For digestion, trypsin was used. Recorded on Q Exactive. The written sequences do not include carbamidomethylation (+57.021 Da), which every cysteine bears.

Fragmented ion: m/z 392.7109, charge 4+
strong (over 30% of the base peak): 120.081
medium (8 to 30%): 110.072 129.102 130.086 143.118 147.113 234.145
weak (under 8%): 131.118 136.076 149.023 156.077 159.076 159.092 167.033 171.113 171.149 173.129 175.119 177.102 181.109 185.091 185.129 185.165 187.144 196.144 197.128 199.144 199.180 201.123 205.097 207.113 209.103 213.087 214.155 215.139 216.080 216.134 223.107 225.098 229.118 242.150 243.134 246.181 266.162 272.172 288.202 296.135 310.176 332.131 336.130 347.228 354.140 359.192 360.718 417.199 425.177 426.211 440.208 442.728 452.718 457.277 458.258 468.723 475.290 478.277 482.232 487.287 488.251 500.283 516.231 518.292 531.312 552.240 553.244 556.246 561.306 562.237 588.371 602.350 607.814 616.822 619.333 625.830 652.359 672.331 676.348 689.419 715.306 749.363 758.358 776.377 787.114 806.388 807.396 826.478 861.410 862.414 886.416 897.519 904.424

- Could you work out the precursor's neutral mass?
  The expression (m/z − 1.00728) × 4 evaluates to 1566.814 Da.

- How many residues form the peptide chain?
  Number of residues: 14.

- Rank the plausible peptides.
  FGLESHAHTIQISK (near certain, 99%)

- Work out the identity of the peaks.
  * 120.08 = F immonium
* 143.12 = int. GL-CO
* 129.10 = y1-H2O
* 110.07 = H immonium
* 234.15 = y2
* 147.11 = y1
* 130.09 = y1-NH3
* 171.11 = int. GL
* 458.26 = y4-NH3
* 347.23 = y3
* 826.48 = y7
* 205.10 = b2
* 616.82 = y11-H2O++
* 561.31 = y10++
* 225.10 = int. SH
* 216.13 = y2-H2O
* 296.14 = int. SHA
* 187.14 = int. TI-CO
* 173.13 = int. IS-CO
* 197.13 = int. TI-H2O
* 625.83 = y11++
* 354.14 = int. ESH
* 209.10 = int. HA
* 177.10 = a2
* 689.42 = y6
* 214.16 = int. IQ-CO
* 215.14 = int. TI
* 475.29 = y4
* 457.28 = y4-H2O
* 897.52 = y8
* 242.15 = int. IQ
* 181.11 = int. HA-CO
* 425.18 = int. ESHA
* 201.12 = int. IS
* 440.21 = b8++
* 243.13 = int. LE
* 336.13 = int. ESH-H2O
* 588.37 = y5

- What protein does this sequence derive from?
  ATP-binding cassette sub-family F member 1 (abcf1, A0A8P4KAD4), residues 738 to 751.